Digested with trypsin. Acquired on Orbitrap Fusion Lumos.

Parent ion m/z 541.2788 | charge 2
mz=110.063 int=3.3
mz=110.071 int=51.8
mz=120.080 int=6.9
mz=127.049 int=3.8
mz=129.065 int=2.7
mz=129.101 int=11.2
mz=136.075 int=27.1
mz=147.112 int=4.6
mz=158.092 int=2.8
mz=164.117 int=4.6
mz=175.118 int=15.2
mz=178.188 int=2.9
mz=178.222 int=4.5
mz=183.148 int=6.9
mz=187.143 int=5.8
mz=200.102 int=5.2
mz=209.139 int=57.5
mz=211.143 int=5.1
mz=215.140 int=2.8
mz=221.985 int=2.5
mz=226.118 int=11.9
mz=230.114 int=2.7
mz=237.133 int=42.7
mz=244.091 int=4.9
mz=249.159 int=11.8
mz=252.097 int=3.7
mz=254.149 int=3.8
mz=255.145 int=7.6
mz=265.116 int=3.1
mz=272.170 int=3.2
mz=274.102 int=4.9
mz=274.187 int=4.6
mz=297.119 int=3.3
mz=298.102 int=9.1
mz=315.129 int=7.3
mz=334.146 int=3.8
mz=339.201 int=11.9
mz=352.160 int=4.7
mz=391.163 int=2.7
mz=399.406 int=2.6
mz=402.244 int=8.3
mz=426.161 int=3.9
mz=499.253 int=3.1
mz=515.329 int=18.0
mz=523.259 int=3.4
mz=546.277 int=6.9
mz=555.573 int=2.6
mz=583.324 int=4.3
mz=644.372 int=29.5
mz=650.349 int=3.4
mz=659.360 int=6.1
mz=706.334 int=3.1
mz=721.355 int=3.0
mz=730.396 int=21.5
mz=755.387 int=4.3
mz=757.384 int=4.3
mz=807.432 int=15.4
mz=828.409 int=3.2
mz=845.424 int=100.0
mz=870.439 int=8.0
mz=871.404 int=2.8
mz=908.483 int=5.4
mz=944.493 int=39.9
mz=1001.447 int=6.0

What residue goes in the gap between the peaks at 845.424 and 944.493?
Delta = 99.069; match: valine (V) (residue mass 99.068).

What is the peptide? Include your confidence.
HVDALNAWR (99%)

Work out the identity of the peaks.
845.424 (y7), 209.139 (a2), 110.071 (imm(H)), 237.133 (b2), 944.493 (y8), 730.396 (y6), 175.118 (y1), 546.277 (y4), 659.360 (y5), 352.160 (b3), 334.146 (b3-18), 721.355 (b7), 158.092 (y1-17)
Likely interfering peptide: GDTYELQVR (2+), giving 274.102 (b3), 274.187 (y2), 402.244 (y3), 515.329 (y4), 644.372 (y5), 807.432 (y6), 908.483 (y7)